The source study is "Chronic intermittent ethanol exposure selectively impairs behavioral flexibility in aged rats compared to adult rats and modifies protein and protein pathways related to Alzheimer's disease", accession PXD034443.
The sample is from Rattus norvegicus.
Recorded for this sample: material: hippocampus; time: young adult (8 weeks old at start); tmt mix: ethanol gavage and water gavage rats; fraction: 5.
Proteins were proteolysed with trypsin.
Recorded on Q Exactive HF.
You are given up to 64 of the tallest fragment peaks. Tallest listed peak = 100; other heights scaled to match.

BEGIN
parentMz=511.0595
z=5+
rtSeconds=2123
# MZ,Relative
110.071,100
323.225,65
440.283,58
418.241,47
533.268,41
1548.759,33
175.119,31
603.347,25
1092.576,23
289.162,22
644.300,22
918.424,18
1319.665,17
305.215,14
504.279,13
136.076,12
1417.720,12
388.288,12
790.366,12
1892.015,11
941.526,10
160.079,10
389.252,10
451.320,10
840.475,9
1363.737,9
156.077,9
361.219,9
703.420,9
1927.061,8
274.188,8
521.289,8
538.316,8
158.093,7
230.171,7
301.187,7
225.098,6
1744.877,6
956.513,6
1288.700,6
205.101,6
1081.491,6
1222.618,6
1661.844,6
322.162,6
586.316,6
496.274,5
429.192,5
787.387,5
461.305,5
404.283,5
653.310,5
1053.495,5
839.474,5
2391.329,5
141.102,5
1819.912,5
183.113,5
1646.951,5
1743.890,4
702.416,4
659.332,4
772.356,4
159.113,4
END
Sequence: (tmtpro)-MTSHPVHQYYLTGAQDGSVR, probability 0.90
Chemical formula: C105[13C]7H172N30[15N]2O34S | Error: +0.0 ppm | Backbone bonds with an ion: 8 of 19 | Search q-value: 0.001 | Observed mass: 2550.261 Da | Residues whose order the peaks leave open: M1-Y10, T12-G13, A14-Q15
Annotated peaks: 110.071 is H immonium, 136.076 is Y immonium, 158.093 is y(1)-NH3, 175.119 is y(1), 274.188 is y(2), 305.215 is cleaved tag, 322.162 is y(6)-H2O++, 361.219 is y(3), 418.241 is y(4), 429.192 is HQY internal, 533.268 is y(5), 644.300 is y(6)-NH3, 772.356 is y(8)-NH3, 1548.759 is b(10), 1661.844 is b(11), 1744.877 is b(12)-H2O, 1819.912 is b(13)